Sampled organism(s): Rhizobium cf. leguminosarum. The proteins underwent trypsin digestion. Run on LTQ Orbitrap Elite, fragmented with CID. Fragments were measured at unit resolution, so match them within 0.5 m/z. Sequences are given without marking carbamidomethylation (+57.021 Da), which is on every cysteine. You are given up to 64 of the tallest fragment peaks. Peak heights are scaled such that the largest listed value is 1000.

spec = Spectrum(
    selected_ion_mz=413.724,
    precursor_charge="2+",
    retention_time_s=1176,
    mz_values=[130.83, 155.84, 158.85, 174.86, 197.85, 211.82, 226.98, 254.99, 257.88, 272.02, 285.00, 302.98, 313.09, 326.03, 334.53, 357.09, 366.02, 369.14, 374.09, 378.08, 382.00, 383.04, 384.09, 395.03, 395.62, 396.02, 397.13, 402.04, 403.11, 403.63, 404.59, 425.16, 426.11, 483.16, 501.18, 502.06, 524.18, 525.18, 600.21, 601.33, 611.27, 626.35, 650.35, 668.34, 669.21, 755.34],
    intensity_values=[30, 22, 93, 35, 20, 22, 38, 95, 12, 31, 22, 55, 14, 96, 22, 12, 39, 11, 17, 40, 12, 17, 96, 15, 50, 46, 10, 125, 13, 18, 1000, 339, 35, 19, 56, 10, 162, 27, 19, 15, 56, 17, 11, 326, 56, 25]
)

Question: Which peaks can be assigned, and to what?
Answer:
- y1 +H, 155.84
- y2 +A, 226.98
- y3 +V, 326.03
- y4 +V, 425.16
- y5 +V, 524.18
- y6 +S, 611.27
- y7 +G, 668.34
- y7 2+, 334.53
- y8 +S, 755.34
- y8 2+, 378.08
- b2 +AS, 158.85
- b4 +GS, 302.98
- b5 +V, 402.04
- b6 +V, 501.18
- b7 +V, 600.21
- b3-H2O, 197.85
- b4-H2O, 285.00
- b5-H2O, 384.09
- prec-H2O 2+, 404.59
- b5 isotope, 403.11
- y4 isotope, 426.11
- b6 isotope, 502.06
- y5 isotope, 525.18
- y7 isotope, 669.21

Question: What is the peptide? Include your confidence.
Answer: ASGSVVVAH (prob. 0.99)

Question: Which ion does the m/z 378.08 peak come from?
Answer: It is y8 2+ at m/z 378.08: the last 8 residues (SGSVVVAH), charge 2+.

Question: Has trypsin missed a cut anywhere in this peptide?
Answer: No site was missed.

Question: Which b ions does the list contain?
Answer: b2, b4, b5, b6 and b7.